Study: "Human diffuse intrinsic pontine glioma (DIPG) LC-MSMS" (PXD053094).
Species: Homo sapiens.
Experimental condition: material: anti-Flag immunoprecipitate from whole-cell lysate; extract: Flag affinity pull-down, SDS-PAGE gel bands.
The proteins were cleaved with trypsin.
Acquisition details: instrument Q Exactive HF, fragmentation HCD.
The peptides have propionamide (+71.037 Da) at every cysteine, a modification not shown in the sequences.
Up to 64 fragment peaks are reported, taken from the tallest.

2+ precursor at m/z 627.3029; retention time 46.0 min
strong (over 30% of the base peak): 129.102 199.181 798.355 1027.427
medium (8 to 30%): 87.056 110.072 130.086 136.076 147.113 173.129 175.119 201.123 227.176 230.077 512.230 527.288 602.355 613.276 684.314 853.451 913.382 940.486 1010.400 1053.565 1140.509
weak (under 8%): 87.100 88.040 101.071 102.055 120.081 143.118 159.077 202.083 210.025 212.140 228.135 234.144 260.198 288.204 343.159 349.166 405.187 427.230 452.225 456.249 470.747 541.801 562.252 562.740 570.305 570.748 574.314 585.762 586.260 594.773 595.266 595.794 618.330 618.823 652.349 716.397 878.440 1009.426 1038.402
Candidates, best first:
1. IINDNATYCR | 0.99
Elemental formula: C52H84N16O18S | Calculated monoisotopic mass: 1252.5870 Da | Explained intensity: 53% | Cleavages seen: 9 of 9 | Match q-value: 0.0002 | Protein match: Nucleolar protein 56 (NOP56, O00567) | Species: Homo sapiens | Precursor neutral mass: 1252.591 Da
Marked peaks: 1027.427 [y_8]; 199.181 [a_2]; 798.355 [y_6]; 913.382 [y_7]; 613.276 [y_4]; 227.176 [b_2]; 175.119 [y_1]; 684.314 [y_5]; 512.230 [y_3]; 1010.400 [y_8-NH3]; 136.076 [immonium Y]; 1140.509 [y_9]; 87.056 [immonium N]; 230.077 [int. ND]; 349.166 [y_2]; 228.135 [int. IN]; 595.266 [y_4-H2O]; 202.083 [int. ND-CO]; 88.040 [immonium D]; 343.159 [int. IND]; 456.249 [b_4]; 1009.426 [y_8-H2O]; 562.252 [y_9-NH3(2+)]